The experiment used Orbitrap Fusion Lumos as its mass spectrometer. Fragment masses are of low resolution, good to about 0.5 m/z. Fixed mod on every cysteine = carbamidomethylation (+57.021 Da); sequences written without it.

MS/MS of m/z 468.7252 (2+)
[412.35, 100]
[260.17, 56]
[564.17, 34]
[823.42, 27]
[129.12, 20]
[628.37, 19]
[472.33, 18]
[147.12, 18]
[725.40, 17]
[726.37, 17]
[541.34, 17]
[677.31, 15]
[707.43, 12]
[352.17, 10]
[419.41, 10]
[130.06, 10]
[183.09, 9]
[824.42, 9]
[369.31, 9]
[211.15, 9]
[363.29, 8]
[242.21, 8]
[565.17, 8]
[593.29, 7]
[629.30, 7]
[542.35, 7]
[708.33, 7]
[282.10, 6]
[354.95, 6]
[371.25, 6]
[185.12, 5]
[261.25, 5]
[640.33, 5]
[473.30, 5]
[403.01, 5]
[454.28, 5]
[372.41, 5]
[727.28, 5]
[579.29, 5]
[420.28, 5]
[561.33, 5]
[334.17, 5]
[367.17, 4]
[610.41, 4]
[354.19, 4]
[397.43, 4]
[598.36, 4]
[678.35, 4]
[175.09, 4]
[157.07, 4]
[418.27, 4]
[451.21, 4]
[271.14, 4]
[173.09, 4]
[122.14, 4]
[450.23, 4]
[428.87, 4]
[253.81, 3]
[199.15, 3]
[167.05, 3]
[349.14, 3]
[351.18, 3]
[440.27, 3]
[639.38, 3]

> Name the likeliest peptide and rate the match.
IPSS(ph)PDLK
Assignment confidence: almost certain, 98%

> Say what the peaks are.
129.12 (y1-H2O), 147.12 (y1), 183.09 (a2), 211.15 (b2), 242.21 (y2-H2O), 260.17 (y2), 363.29 (y7-H3PO4^2), 367.17 (b4-H3PO4), 412.35 (y7^2), 454.28 (y4-H2O), 472.33 (y4), 473.30 (y4 isotope), 541.34 (y5-H3PO4), 542.35 (y5-H3PO4 isotope), 579.29 (b6-H3PO4), 628.37 (y6-H3PO4), 629.30 (y6-H3PO4 isotope), 639.38 (y5), 677.31 (b6), 678.35 (b6 isotope), 725.40 (y7-H3PO4), 726.37 (y6), 727.28 (y6 isotope), 823.42 (y7), 824.42 (y7 isotope)

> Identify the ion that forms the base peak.
m/z 412.35, ion y7^2, the last 7 residues (PSSPDLK), charge 2+.

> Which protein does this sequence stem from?
Potassium voltage-gated channel subfamily A member 2 (KCNA2, P16389), residues 438 to 445.

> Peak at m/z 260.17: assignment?
That peak, m/z 260.17, is y2: the last 2 residues (LK), charge 1+.

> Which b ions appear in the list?
b2 and b6.